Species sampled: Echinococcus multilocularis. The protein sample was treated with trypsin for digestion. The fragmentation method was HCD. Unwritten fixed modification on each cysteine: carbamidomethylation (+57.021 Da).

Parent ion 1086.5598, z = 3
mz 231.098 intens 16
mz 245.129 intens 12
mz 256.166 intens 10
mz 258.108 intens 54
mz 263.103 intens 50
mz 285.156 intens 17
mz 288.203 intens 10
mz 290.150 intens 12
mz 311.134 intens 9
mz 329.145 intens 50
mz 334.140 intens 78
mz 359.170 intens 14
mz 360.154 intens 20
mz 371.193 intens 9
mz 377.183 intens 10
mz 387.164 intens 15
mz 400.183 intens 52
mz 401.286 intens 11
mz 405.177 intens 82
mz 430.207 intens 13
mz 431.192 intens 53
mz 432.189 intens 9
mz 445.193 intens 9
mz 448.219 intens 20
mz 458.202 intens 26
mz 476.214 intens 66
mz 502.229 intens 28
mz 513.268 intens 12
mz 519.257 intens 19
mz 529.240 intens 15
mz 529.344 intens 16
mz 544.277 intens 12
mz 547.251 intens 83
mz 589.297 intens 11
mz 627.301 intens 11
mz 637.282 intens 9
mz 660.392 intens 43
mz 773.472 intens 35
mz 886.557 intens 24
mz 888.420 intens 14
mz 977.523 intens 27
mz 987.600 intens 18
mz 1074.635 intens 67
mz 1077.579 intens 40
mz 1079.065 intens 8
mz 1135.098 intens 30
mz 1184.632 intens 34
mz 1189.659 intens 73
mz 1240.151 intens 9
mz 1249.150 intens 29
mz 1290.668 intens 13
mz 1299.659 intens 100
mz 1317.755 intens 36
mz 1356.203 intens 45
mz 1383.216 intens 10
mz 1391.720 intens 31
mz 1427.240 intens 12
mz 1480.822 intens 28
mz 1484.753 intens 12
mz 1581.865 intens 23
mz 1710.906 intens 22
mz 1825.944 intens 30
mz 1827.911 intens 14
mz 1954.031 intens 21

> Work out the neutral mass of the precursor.
The calculation (m/z − 1.00728) × 3 returns 3256.658 Da.

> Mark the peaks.
288.203 = y2 +LR; 401.286 = y3 +L; 529.344 = y4 +Q; 660.392 = y5 +M; 773.472 = y6 +I; 886.557 = y7 +L; 987.600 = y8 +T; 1074.635 = y9 +S; 1189.659 = y10 +D; 1317.755 = y11 +K; 1480.822 = y12 +Y; 1581.865 = y13 +T; 1710.906 = y14 +E; 1825.944 = y15 +D; 1954.031 = y16 +K; 977.523 = y16 2+; 1077.579 = y18 2+ +SI; 1135.098 = y19 2+ +D; 1184.632 = y20 2+ +V; 1249.150 = y21 2+ +E; 1356.203 = y23 2+ +IT; 1391.720 = y24 2+ +A; 1427.240 = y25 2+ +A; 1484.753 = y26 2+ +D; 290.150 = b3 +AAF; 405.177 = b4 +D; 476.214 = b5 +A; 547.251 = b6 +A; 1299.659 = b24 2+; 1240.151 = y21-H2O 2+; 1290.668 = y22-H2O 2+; 1383.216 = y24-NH3 2+; 387.164 = b4-H2O; 458.202 = b5-H2O; 529.240 = b6-H2O; 377.183 = a4; 448.219 = a5; 519.257 = a6; 231.098 = int(TE); 256.166 = int(AAI); 258.108 = int(DAA); 263.103 = int(FD); 334.140 = int(AFD); 371.193 = int(DAAI); 445.193 = int(TEVD)

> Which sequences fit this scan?
AAFDAAITEVDSIKDETYKDSTLIMQLLR, probability 99%

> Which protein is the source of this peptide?
14-3-3 protein homolog 2 (Q8MM75), residues 206 to 234; it is shared, with other genes numbering 2.